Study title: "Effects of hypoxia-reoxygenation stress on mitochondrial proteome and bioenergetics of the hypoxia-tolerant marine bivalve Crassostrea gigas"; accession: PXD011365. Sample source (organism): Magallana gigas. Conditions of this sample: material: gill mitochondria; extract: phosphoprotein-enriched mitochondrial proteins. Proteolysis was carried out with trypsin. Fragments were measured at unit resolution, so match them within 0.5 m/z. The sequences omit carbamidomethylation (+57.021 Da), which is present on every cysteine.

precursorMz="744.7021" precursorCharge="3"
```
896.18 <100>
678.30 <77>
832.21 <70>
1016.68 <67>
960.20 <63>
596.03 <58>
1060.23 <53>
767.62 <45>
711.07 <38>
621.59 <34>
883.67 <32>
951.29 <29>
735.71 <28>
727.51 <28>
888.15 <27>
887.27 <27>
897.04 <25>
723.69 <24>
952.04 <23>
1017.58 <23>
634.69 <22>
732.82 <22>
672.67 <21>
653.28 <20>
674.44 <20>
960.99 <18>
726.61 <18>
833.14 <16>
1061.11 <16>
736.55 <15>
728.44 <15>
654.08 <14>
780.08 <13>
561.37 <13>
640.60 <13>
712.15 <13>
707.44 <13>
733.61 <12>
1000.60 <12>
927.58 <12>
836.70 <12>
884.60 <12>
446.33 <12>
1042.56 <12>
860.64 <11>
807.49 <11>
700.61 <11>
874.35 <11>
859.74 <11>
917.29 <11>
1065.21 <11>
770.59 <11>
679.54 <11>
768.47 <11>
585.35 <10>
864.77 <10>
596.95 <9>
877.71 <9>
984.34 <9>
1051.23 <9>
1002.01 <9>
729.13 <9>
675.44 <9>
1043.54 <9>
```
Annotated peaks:
446.33 y4
561.37 y5 +D
674.44 y6 +L
874.35 y8 +SL
596.03 y10(2+) +CR
653.28 y11(2+) +D
711.07 y12(2+) +D
767.62 y13(2+) +L
832.21 y14(2+) +E
896.18 y15(2+) +Q
960.20 y16(2+) +Q
1016.68 y17(2+) +L
678.30 y17(3+)
1060.23 y18(2+) +S
927.58 b8
1042.56 b9 +D
780.08 b13(2+)
836.70 b14(2+) +L
675.44 y6 iso1
1043.54 b9 iso1
Candidate: ISLQQELDDCRSLLDAAER, 0.99
PTMs: only the fixed ones; Molecular formula: C91H154N28O35S; Calculated monoisotopic mass: 2231.0852 Da; Mass error: -0.3 ppm; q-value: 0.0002; Protein match: Paramyosin (CGI_10001653, K1QTC1); Protein positions: 659-677; Taxon: Magallana gigas